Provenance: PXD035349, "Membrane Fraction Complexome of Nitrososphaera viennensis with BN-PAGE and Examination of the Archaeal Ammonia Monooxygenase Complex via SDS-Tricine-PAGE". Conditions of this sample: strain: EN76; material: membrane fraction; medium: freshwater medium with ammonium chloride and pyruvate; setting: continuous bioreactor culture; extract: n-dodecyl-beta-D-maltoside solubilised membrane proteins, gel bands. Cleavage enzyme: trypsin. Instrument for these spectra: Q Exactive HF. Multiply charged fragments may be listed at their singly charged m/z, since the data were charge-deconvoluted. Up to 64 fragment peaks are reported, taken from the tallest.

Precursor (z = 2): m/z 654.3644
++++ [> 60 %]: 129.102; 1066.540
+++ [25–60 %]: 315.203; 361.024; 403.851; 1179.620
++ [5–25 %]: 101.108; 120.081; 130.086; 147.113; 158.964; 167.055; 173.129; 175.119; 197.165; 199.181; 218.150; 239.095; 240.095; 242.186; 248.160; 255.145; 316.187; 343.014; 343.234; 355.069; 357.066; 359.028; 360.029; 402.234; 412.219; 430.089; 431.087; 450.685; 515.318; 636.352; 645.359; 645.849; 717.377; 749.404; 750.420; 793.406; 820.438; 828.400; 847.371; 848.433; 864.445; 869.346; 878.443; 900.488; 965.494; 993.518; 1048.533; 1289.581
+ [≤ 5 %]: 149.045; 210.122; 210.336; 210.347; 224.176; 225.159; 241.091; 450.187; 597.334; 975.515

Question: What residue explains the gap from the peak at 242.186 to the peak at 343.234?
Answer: That is a gap of 101.048, so it matches threonine (T) (residue mass 101.048).

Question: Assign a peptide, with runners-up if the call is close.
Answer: KLTTFSDISPAK
Confidence: confident

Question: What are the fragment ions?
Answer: a1 (101.108), imm(F) (120.081), y1-H2O (129.102), y1-NH3 (130.086), y1 (147.113), y2 (218.150), b2-H2O (224.176), b2-NH3 (225.159), b2 (242.186), y3 (315.203), int(LTT) (316.187), b3 (343.234), y4 (402.234), y5 (515.318), precursor-H2O²⁺ (645.359), precursor-NH3²⁺ (645.849), y7 (717.377), b7 (793.406), y8 (864.445), y9 (965.494), b9-H2O (975.515), b9 (993.518), y10-H2O (1048.533), y10 (1066.540), y11 (1179.620)

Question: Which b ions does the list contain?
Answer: b2, b3, b7 and b9.